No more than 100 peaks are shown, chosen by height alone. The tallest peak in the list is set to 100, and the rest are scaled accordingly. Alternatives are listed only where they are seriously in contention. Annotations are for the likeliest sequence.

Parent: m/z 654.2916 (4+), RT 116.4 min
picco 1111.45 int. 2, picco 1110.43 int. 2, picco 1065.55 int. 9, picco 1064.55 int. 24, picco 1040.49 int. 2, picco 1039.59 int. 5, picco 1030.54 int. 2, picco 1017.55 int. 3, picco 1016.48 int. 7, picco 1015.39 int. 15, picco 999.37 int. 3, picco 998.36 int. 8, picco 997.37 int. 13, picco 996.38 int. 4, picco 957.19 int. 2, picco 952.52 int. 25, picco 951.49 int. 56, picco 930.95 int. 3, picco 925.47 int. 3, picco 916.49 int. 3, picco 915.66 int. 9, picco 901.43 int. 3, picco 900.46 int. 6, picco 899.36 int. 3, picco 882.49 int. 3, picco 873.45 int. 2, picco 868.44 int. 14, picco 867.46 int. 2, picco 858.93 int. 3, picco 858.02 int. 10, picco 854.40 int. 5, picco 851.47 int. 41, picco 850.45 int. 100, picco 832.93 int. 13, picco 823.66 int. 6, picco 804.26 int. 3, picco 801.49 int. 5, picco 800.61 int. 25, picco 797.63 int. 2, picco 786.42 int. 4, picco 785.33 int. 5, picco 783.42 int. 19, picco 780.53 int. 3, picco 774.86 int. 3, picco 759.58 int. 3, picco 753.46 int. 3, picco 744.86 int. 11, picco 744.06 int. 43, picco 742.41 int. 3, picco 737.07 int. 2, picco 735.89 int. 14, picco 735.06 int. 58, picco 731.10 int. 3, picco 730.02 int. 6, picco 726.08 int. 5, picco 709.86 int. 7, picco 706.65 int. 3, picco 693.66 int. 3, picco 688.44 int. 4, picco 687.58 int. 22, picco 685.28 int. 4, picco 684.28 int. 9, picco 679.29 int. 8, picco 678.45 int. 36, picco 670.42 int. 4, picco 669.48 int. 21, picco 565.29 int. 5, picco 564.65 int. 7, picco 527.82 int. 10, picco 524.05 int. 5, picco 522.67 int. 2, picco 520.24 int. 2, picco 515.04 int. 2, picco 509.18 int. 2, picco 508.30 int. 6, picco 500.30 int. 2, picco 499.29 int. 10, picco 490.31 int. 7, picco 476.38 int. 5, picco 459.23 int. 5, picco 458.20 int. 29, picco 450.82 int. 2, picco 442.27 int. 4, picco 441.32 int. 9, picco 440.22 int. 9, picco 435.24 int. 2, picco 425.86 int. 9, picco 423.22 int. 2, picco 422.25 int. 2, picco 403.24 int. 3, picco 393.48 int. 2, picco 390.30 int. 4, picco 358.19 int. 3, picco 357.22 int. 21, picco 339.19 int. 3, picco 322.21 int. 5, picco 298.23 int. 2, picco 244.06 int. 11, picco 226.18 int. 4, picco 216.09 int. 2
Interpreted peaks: {"390.30": "y3 +NEK", "684.28": "y5 +M[+15.9949]F", "785.33": "y6 +T", "900.46": "y7 +D", "1015.39": "y8 +D", "244.06": "b3 +DAG", "357.22": "b4 +I", "925.47": "b8", "527.82": "b9++ +E", "687.58": "b12++ +MST", "744.06": "b13++ +L", "800.61": "b14++ +I", "858.02": "b15++ +D", "915.66": "b16++ +D", "997.37": "y8-H2O", "1110.43": "y9-H2O", "339.19": "b4-H2O", "678.45": "b12-H2O++", "735.06": "b13-H2O++", "216.09": "a3", "358.19": "b4 M+1", "685.28": "y5 M+1", "901.43": "y7 M+1", "998.36": "y8-H2O M+1", "1016.48": "y8 M+1"}
Sequence: DAGIHHMYEMSTLIDDTM[+15.9949]FNEK 99%
Calculated mass: 2613.1186 Da
Precursor error: +7.2 ppm
Share of listed intensity explained: 35%
Neutral mass: 2613.137 Da

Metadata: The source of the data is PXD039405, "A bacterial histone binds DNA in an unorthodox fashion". Proteins were proteolysed with trypsin. Fragmentation: CID. Expect fragment mass errors of up to 0.5 m/z.